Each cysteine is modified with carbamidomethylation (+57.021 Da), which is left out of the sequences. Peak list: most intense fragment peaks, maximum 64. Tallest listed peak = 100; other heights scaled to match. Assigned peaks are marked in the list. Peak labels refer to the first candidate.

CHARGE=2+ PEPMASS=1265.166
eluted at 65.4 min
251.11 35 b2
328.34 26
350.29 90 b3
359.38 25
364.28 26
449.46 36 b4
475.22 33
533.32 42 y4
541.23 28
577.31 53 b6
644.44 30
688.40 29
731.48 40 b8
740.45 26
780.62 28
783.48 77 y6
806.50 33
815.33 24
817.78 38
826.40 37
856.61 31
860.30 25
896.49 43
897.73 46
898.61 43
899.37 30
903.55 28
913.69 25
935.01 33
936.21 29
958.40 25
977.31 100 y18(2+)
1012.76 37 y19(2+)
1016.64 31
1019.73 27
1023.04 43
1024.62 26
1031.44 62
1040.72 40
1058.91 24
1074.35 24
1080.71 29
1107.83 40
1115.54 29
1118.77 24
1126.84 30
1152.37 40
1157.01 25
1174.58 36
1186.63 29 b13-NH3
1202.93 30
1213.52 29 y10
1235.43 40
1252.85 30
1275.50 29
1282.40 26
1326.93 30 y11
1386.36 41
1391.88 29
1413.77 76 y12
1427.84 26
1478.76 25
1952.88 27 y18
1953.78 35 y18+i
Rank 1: LHVVGAPGGQSLSLSLDDLHNFPR (confidence 99%)
Chemical formula: C112H177N33O34
Calculated mass: 2528.3136 Da
Bond coverage: 11 of 23
From protein: Sulfite oxidase, mitochondrial (SUOX, P51687)
Position in protein: 232-255
Order taken from the database: L1-H2, P7-G8, G9-L12, S15-D18, L19-H20, N21-R24

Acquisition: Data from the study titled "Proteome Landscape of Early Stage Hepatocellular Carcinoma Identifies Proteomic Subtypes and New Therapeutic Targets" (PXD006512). The biological source of the sample is Homo sapiens. Enzyme: trypsin. The instrument in this experiment was Orbitrap Fusion; ions were fragmented by HCD. Expect fragment mass errors of up to 0.5 m/z.